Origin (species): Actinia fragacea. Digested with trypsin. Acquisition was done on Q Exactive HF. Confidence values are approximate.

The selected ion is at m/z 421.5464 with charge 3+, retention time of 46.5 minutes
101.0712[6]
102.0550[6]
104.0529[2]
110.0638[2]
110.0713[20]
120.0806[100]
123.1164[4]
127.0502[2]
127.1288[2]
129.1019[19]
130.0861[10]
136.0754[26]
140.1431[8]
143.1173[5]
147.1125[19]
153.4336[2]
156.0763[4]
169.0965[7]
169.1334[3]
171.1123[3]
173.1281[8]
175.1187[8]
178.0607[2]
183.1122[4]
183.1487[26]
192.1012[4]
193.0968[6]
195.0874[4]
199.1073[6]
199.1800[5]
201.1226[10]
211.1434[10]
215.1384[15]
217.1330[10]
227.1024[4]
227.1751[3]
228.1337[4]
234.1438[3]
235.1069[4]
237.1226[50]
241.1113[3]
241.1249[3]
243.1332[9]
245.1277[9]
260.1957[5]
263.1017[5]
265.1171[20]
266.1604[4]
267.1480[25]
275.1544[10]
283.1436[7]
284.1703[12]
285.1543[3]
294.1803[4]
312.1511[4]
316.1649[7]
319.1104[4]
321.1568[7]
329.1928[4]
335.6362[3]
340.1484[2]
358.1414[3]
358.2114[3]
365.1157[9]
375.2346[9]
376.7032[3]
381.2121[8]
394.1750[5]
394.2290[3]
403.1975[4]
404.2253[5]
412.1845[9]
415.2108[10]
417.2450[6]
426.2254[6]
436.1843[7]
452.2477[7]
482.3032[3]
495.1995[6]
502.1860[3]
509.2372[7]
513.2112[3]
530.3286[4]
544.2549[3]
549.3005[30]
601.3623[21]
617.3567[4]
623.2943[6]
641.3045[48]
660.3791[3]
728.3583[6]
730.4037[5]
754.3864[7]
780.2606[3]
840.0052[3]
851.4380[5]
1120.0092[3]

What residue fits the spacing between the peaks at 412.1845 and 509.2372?
For a gap of 97.0527, the match is proline (P), with residue mass 97.0528.

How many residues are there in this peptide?
A total of 10 residues.

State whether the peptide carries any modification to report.
None.

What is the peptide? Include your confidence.
TYFPLPEMHK
Confidence: near certain, 99%

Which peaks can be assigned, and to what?
147.1125 -> y(1)+; 284.1703 -> y(2)+; 415.2108 -> y(3)+; 544.2549 -> y(4)+; 641.3045 -> y(5)+; 321.1568 -> y(5)++; 754.3864 -> y(6)+; 851.4380 -> y(7)+; 426.2254 -> y(7)++; 265.1171 -> b(2)+; 412.1845 -> b(3)+; 509.2372 -> b(4)+; 129.1019 -> y(1)-H2O+; 130.0861 -> y(1)-NH3+; 266.1604 -> y(2)-H2O+; 623.2943 -> y(5)-H2O+; 312.1511 -> y(5)-H2O++; 394.1750 -> b(3)-H2O+; 237.1226 -> a(2)+; 183.1487 -> internal PL-CO; 199.1073 -> internal PE-CO; 211.1434 -> internal PL; 217.1330 -> internal FP-CO; 227.1024 -> internal PE; 245.1277 -> internal FP; 358.1414 -> internal PEM; 358.2114 -> internal FPL; 495.1995 -> internal PEMH; 102.0550 -> immonium E; 104.0529 -> immonium M; 110.0713 -> immonium H; 120.0806 -> immonium F; 136.0754 -> immonium Y

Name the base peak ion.
For m/z 120.0806, the assignment is immonium F: the immonium ion of phenylalanine.

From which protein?
Uncharacterized protein LOC116304715 (LOC116304715, A0A6P8IW75, Actinia tenebrosa), residues 128 to 137.

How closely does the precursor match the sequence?
Calculation gives m/z 421.5461, hence an error of +0.7 ppm.

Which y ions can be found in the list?
y1, y2, y3, y4, y5, y6 and y7.